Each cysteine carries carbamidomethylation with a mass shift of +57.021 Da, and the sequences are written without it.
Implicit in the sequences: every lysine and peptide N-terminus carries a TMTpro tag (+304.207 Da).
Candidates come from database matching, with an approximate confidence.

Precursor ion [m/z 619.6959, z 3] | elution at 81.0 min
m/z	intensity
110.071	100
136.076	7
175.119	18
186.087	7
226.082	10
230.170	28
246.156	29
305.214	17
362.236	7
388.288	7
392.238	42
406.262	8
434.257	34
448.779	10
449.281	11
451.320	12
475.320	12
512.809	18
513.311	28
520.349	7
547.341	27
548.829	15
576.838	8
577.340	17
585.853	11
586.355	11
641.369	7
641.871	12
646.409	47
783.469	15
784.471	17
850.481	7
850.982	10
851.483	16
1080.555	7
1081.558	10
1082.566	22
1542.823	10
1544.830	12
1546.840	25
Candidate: EEYSNLKLPR
Estimated confidence: 0.60
Other candidates: something else, 0.40
Precursor neutral mass: 1856.066 Da
Peak labels: 136.08 is Imm-Y, 175.12 is y1, 305.21 is whole tag, 406.26 is a1, 434.26 is b1

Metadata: Sample from Homo sapiens. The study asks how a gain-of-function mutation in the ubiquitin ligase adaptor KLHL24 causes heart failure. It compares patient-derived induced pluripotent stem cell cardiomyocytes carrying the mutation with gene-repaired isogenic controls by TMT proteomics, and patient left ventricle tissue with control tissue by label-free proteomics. The peptides come from proteins digested with trypsin. For these measurements the instrument was Orbitrap Exploris 480 and fragmentation was done by HCD.